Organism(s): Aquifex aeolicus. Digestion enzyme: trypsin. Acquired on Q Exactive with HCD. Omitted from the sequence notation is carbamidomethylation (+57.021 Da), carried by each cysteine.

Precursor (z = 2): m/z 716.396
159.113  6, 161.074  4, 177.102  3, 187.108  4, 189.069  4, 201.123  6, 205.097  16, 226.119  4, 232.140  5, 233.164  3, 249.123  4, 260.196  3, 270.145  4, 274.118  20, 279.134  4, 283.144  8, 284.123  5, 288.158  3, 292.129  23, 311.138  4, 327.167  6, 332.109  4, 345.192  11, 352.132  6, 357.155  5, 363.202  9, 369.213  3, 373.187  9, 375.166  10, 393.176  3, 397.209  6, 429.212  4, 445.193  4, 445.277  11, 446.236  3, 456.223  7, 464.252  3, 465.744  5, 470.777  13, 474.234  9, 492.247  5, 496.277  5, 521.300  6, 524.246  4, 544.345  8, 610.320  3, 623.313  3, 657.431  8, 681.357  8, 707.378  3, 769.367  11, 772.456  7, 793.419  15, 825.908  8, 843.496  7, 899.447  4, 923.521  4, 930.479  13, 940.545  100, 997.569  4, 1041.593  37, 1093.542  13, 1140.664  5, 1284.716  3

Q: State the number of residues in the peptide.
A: 14 residues long.

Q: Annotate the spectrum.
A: y2 = 260.196, y4 = 445.277, y5 = 544.345, y6 = 657.431, y7 = 772.456, y8 = 843.496, y9 = 940.545, y9(2+) = 470.777, y10 = 1041.593, y10(2+) = 521.300, y11 = 1140.664, y13 = 1284.716, b2 = 205.097, b3 = 292.129, b5 = 492.247, y9-NH3 = 923.521, b3-H2O = 274.118, b4-H2O = 373.187, b5-H2O = 474.234, a2 = 177.102, a5 = 464.252, internal-SV-CO = 159.113, internal-SV = 187.108, internal-VT = 201.123, internal-TPA = 270.145, internal-PAD = 284.123, internal-VTPA = 369.213, internal-PADI = 397.209, internal-PADIV = 496.277, internal-PADIVN = 610.320

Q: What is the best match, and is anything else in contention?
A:
  FGSVTPADIVNALK: confident, 99%

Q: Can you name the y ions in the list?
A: y2, y4, y5, y6, y7, y8, y9, y10, y11 and y13.

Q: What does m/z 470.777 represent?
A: m/z 470.777 is identified as y9(2+), representing the last 9 residues (PADIVNALK), charge 2+.

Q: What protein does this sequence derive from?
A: Large ribosomal subunit protein bL9 (rplI, O67830), residues 90 to 103.

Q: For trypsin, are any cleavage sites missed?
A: No, none.